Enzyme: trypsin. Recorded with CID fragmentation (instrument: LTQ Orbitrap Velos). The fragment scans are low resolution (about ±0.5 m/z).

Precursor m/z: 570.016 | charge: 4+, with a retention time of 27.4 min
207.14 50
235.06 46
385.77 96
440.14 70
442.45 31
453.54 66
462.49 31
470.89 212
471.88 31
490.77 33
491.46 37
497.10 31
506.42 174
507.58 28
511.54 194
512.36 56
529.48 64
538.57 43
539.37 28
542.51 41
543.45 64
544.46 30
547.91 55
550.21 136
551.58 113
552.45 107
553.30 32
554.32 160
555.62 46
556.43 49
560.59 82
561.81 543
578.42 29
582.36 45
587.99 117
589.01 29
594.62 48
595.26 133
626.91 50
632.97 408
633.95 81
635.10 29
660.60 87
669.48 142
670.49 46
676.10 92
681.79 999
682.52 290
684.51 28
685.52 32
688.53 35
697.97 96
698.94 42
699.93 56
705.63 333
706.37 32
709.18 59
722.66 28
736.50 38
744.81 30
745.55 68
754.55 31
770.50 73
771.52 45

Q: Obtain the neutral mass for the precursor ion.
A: M = (m/z − 1.00728) × 4 = 2276.035 Da.

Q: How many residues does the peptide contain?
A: Length: 22 residues.

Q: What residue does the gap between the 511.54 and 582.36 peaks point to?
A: A gap of 70.82 fits alanine (A), residue mass 71.04.

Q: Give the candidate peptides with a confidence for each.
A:
  YAM[Oxidation]NVGHQGEYAGITSAAHAGR: 99%

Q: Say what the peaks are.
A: 235.06 b2+, 385.77 y8++, 470.89 y10++, 506.42 y11++, 511.54 y5+, 512.36 y5+ M+1, 561.81 y17+++, 582.36 y6+, 587.99 y12++, 595.26 b5+, 632.97 y19+++, 660.60 b12-H2O++, 669.48 y7+ or b12++, 681.79 y20+++, 697.97 b13++, 705.63 y21+++, 770.50 y8+, 771.52 y8+ M+1

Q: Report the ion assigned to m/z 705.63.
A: The peak at m/z 705.63 belongs to y21+++, i.e. the last 21 residues (AMNVGHQGEYAGITSAAHAGR), charge 3+.

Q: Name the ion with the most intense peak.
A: The signal at m/z 681.79 corresponds to y20+++, namely the last 20 residues (MNVGHQGEYAGITSAAHAGR), charge 3+.

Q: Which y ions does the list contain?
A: y5, y6, y8, y10, y11, y12, y17, y19, y20 and y21.